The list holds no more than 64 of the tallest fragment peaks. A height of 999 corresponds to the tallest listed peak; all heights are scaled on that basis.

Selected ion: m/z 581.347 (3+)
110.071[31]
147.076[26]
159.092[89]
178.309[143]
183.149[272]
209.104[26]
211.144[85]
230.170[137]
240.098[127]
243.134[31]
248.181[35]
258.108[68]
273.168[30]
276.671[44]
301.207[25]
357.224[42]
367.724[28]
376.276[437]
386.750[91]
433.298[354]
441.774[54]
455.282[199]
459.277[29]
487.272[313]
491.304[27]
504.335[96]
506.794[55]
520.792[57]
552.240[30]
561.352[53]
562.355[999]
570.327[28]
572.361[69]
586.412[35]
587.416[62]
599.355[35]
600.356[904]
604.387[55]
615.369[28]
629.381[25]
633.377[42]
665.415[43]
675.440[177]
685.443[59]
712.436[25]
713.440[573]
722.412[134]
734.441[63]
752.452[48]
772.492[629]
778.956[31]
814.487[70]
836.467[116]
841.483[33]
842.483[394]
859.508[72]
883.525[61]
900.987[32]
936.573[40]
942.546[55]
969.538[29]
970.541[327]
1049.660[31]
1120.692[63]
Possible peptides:
1) (tmt)-AGELIEQPIWK(tmt) - firm, 99%
Monoisotopic mass: 1741.0180 Da
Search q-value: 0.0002
Neutral mass: 1741.019 Da
Ions assigned:
y1+	376.276
y2+	562.355
y3+	675.440
y4+	772.492
y4++	386.750
b1+	301.207
b3+	487.272
b4+	600.356
b5+	713.440
b6+	842.483
b7+	970.541
y2-NH3++	273.168
y5-NH3+	883.525
a3+	459.277
a4+	572.361
a5+	685.443
a6+	814.487
a7+	942.546
int(PI-CO)	183.149
int(PI)	211.144
int(EQ-H2O)	240.098
int(EL)	243.134
int(EQ)	258.108
Imm-W	159.092
intact tag	230.170

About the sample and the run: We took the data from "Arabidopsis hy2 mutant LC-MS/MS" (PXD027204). In terms of species, the sample is from Arabidopsis thaliana. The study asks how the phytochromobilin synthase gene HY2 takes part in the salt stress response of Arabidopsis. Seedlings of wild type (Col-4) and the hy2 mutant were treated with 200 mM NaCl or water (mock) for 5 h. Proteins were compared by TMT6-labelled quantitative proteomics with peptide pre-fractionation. Experimental condition: strain: Col-4; material: seedlings; genotype: wild type; medium: half-strength Murashige and Skoog, 1% sucrose, agar; fraction: 5. Protease: trypsin. Fragmentation was carried out by HCD, with Orbitrap Fusion Lumos as the instrument.